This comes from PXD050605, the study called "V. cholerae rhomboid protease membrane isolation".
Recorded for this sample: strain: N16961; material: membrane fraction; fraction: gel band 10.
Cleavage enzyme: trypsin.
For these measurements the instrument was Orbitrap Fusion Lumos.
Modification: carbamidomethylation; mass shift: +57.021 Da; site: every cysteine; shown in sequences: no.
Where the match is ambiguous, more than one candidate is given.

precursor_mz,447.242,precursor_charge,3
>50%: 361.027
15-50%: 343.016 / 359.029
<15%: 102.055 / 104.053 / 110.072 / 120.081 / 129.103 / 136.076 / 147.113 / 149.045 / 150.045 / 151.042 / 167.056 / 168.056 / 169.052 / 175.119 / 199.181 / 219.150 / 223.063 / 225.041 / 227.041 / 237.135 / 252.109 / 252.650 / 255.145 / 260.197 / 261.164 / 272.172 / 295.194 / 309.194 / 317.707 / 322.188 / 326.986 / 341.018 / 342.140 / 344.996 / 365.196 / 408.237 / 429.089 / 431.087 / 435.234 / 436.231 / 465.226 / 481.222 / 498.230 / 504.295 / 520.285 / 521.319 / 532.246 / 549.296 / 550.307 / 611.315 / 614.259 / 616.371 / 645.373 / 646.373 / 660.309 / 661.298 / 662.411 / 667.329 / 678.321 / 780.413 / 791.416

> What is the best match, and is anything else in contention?
ALHNILENYPR
How sure: almost certain

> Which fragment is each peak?
678.321 is y5+, 436.231 is b4+, 272.172 is y2+, 175.119 is y1+, 110.072 is imm(H), 136.076 is imm(Y), 255.145 is y2-NH3+, 661.298 is y5-NH3+, 435.234 is y3+, 322.188 is b3+, 660.309 is y5-H2O+, 102.055 is imm(E), 645.373 is b6-NH3+, 408.237 is a4+
Probable second peptide in the scan: HVPM[+15.9949]MLIGVHGE (3+, m/z 445.89): 237.135 is b2+, 342.140 is y3+, 481.222 is b4+, 498.230 is y5+, 611.315 is y6+